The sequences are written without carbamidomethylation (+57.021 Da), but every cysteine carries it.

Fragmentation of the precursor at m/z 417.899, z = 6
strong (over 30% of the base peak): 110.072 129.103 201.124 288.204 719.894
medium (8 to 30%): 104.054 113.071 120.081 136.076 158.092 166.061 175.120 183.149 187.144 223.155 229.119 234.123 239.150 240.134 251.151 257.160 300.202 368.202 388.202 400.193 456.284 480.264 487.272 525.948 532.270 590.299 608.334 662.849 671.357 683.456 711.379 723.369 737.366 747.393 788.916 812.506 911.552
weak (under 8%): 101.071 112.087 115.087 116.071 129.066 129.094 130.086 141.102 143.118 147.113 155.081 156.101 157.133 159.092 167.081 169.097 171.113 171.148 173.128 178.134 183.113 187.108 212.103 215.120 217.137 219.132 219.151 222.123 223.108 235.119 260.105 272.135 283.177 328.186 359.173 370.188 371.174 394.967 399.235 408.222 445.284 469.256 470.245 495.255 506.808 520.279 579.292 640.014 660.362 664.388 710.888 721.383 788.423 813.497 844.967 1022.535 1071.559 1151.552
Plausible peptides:
  KQMVVDILHPNRPNISKDELR	99%
Share of listed intensity explained: 63%
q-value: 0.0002
Protein: 40S ribosomal protein S24 (NCU07182, Q1K5V9)
Peaks accounted for:
imm(Q): 101.071
imm(M): 104.054
imm(H): 110.072
imm(R-NH3): 112.087
b2-H2O++: 120.081
y1-NH3: 158.092
IS-CO internal: 173.128
y1: 175.120
IS-H2O internal: 183.113
IS internal: 201.124
PN internal: 212.103
LH-CO internal: 223.155
DI internal: 229.119
HP internal: 235.119
b2-H2O: 239.150
b2-NH3: 240.134
LH internal: 251.151
b2: 257.160
QM internal: 260.105
y2: 288.204
VDI internal: 328.186
QMV internal: 359.173
PNR internal: 368.202
b3-H2O: 370.188
b3-NH3: 371.174
b3: 388.202
y3-H2O: 399.235
b4-H2O: 469.256
b4-NH3: 470.245
y12+++: 480.264
b4: 487.272
y13+++: 525.948
y4: 532.270
y5: 660.362
y11-NH3++: 662.849
y11++: 671.357
y12-H2O++: 710.888
y12-NH3++: 711.379
y12++: 719.894
y6: 747.393
y13++: 788.423
y14++: 844.967
y9: 1071.559

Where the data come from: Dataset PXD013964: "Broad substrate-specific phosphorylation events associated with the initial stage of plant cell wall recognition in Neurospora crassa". Sample species: Neurospora crassa. Sample details: strain: FGSC 2489; genotype: wild type; medium: Vogel's salts, pre-grown on 2% sucrose; treatment: cellobiose; dose: 0.5%; time: 2 minute. Digestion enzyme: trypsin. MS used: Q Exactive.